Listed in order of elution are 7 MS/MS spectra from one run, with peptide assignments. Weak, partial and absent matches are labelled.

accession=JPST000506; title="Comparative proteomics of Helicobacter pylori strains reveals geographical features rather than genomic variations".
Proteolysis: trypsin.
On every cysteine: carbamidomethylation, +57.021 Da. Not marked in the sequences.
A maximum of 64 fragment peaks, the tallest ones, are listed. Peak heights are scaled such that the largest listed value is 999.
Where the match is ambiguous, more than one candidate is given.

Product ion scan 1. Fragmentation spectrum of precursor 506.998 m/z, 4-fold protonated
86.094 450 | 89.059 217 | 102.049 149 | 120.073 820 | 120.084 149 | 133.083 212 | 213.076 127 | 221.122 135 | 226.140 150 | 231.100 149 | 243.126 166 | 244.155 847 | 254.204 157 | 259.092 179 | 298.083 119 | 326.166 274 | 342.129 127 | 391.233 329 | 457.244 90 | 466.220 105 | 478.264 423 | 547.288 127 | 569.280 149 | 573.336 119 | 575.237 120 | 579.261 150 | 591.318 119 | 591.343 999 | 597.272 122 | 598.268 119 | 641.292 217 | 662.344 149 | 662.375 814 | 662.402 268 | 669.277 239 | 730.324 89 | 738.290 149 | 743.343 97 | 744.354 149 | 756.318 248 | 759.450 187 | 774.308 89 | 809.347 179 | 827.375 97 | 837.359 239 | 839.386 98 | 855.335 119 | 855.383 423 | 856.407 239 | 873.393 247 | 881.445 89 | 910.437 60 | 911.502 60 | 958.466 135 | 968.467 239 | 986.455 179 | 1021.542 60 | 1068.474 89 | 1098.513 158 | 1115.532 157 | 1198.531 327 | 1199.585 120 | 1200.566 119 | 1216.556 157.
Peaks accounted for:
ion	m/z
immonium L/I	86.094
y3+	391.233
y4+	478.264
y5-H2O+	573.336
y5+	591.343
y6+	662.375
b5-H2O+	669.277
b6-H2O+	756.318
b7-H2O+	855.383
b7+	873.393
b8-H2O+	968.467
y9-H2O+	1021.542
b9+	1115.532
b10+	1216.556
ID: EFLCHSVLETFALSFPK
Posterior probability: 90%
Bonds covered: 7 of 16
Precursor neutral mass: 2023.963 Da
Order not fixed by the main ion series: E1-V7, L8-E9, F15-K17

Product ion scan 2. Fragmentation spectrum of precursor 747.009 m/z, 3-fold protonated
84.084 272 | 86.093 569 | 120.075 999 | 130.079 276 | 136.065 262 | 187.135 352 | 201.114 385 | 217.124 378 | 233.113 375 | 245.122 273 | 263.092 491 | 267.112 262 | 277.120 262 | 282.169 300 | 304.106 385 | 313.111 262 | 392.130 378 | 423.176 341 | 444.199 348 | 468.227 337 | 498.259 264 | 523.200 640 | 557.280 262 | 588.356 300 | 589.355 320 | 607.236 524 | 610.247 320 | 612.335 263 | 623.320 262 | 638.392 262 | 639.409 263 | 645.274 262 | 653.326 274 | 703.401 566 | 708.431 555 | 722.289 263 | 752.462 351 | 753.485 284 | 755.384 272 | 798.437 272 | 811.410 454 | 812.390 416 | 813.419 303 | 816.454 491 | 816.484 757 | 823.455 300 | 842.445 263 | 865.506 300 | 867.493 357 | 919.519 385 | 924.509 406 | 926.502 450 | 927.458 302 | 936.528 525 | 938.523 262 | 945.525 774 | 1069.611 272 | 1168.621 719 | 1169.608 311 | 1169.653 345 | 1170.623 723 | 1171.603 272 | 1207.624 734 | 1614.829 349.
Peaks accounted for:
ion	m/z
b6-H2O+	607.236
y6+	703.401
y7+	816.484
y8+	945.525
y10+	1207.624
ID: TSDFSSPYFDFEIDTNLLK
Posterior probability: 90%
Bonds covered: 4 of 18
Precursor neutral mass: 2238.005 Da
Order not fixed by the main ion series: T1-F9, D10-F11, D14-K19

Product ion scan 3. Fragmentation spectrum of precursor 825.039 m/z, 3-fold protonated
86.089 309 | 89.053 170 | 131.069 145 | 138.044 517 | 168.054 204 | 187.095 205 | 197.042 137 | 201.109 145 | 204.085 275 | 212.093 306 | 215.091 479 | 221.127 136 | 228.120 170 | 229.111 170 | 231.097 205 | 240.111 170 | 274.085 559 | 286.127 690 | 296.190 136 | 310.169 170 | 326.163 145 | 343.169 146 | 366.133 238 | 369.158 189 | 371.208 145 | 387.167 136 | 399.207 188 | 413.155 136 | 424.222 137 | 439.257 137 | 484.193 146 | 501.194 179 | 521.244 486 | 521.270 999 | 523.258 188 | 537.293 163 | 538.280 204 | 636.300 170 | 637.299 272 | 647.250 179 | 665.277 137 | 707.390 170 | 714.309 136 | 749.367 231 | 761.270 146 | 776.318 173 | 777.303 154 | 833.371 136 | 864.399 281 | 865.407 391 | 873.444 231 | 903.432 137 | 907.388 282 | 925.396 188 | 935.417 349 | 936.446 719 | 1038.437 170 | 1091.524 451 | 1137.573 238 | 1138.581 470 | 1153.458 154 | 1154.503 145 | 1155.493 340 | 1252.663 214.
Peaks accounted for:
ion	m/z
a2+	221.127
y3+	424.222
y4+	521.270
y5+	636.300
y7+	864.399
y10+	1091.524
b10+	1154.503
ID: FTLGDM(ox)NMLDVEGVADIDPNYK
Posterior probability: 40%
Alternative assignments: FTLGDMNM(ox)LDVEGVADIDPNYK - 40%; FTLGDMEMLDVEGVADIDPNYK via the M+1 peak - 5%
Precursor neutral mass: 2472.095 Da

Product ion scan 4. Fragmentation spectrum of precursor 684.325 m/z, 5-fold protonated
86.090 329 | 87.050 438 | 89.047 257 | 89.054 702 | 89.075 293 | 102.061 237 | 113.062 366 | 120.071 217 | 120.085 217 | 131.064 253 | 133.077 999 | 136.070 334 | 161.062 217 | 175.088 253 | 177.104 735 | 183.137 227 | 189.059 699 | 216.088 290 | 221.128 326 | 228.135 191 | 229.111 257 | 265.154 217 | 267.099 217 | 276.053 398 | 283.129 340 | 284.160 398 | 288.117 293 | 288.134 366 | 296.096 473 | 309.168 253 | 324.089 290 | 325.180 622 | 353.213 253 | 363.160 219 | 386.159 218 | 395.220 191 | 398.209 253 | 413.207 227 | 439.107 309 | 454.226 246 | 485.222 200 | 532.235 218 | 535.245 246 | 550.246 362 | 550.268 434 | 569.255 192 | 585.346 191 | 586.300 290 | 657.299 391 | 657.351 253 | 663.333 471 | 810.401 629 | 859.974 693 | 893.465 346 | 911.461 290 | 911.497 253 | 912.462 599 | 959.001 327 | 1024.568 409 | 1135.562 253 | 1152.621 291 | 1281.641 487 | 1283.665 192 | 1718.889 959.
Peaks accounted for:
ion	m/z
b3+	288.134
y3+	413.207
y4+	550.268
b6+	586.300
b7+	657.351
y14++	859.974
y7-H2O+	893.465
y7+	911.461
y16-NH3++	959.001
y8+	1024.568
y9-NH3+	1135.562
y9+	1152.621
y10+	1281.641
y14+	1718.889
ID: GMVLGQALDCYFENTPLNLEQLTFLHEHK
Posterior probability: 90%
Bonds covered: 10 of 28
Precursor neutral mass: 3416.589 Da
Order not fixed by the main ion series: G1-V3, L4-Q6, L8-T15, P16-L19, T23-L25, E27-K29

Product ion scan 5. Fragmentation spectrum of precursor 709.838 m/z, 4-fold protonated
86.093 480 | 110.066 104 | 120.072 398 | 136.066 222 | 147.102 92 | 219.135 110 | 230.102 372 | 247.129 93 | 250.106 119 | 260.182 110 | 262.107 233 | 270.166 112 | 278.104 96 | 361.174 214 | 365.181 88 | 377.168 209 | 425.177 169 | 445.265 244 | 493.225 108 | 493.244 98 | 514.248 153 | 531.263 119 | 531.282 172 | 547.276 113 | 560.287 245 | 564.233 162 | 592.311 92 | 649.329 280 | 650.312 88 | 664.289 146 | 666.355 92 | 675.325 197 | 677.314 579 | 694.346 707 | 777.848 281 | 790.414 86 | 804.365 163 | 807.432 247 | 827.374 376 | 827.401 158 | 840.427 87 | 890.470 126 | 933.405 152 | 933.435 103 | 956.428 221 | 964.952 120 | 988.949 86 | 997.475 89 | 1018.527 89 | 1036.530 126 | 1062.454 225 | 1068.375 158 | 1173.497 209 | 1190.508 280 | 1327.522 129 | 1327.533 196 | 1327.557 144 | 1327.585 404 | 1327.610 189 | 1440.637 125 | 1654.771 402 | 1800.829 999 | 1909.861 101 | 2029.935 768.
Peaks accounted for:
ion	m/z
immonium L/I	86.093
internal FNY	425.177
y4+	445.265
internal NIHQ	493.244
b5+	531.282
y11++	664.289
a6+	666.355
y17+++	677.314
b6+	694.346
y13++	777.848
b7-NH3+	790.414
b7+	807.432
y14++	827.401
b8-H2O+	890.470
y16-NH3++	956.428
y16++	964.952
b9-H2O+	1018.527
b9+	1036.530
y9+	1062.454
y10-NH3+	1173.497
y10+	1190.508
y11+	1327.585
y12+	1440.637
y15+	1800.829
y17+	2029.935
ID: VGIFNYITQFVNIHQDEEDENALK
Posterior probability: 90%
Bonds covered: 12 of 23
Precursor neutral mass: 2835.323 Da
Order not fixed by the main ion series: V1-N5, D16-E20, N21-K24

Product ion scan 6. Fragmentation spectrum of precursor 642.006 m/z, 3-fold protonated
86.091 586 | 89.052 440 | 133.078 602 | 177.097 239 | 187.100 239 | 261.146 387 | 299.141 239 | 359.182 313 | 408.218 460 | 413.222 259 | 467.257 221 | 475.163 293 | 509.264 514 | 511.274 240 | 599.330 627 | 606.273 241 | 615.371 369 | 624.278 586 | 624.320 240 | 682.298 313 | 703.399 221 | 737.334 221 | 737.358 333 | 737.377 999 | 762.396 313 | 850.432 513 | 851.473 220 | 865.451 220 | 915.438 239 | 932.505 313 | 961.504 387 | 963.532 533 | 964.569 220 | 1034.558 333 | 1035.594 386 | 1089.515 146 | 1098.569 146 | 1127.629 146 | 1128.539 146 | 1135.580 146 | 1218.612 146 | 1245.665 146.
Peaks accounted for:
ion	m/z
y4+	408.218
y5+	509.264
b6+	599.330
y6-H2O+	606.273
y6+	624.278
y7+	737.377
b7+	762.396
b9+	961.504
y9+	963.532
y10+	1034.558
ID: VSDALLYQALLLDTFGGK
Posterior probability: 90%
Bonds covered: 8 of 17
Precursor neutral mass: 1922.996 Da
Order not fixed by the main ion series: V1-L6, F15-K18

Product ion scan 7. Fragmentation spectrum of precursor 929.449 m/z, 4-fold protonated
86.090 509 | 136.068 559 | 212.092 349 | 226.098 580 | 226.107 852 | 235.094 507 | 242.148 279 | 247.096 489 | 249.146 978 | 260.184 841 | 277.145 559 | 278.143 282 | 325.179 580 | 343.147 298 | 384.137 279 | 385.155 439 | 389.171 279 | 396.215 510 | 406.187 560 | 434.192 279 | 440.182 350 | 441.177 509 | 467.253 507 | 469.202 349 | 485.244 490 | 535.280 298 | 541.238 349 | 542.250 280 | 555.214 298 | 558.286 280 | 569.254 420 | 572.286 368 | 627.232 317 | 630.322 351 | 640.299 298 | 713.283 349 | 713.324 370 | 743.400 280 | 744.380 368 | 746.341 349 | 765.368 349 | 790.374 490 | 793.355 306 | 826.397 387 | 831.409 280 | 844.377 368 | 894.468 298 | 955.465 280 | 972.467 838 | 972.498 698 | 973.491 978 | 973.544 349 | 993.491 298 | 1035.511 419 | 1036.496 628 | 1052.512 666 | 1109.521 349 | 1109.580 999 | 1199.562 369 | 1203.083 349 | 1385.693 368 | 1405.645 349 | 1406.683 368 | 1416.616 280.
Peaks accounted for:
ion	m/z
internal VAA	242.148
internal EFY	440.182
b4+	569.254
internal PQVAAY	630.322
y7-H2O+	743.400
y7-NH3+	744.380
y14++	831.409
y9-NH3+	955.465
y9+	972.498
y17++	973.491
b9+	1035.511
y19++	1052.512
y10+	1109.580
y12+	1385.693
ID: YLEYPQVAAYLGQDGTNAVEFYLHPNGDITDLK
Posterior probability: 90%
Bonds covered: 8 of 32
Precursor neutral mass: 3713.767 Da
Order not fixed by the main ion series: Y1-Y4, P5-A9, Y10-D14, G15-T16, N17-V19, E20-F21, Y22-L23, P25-K33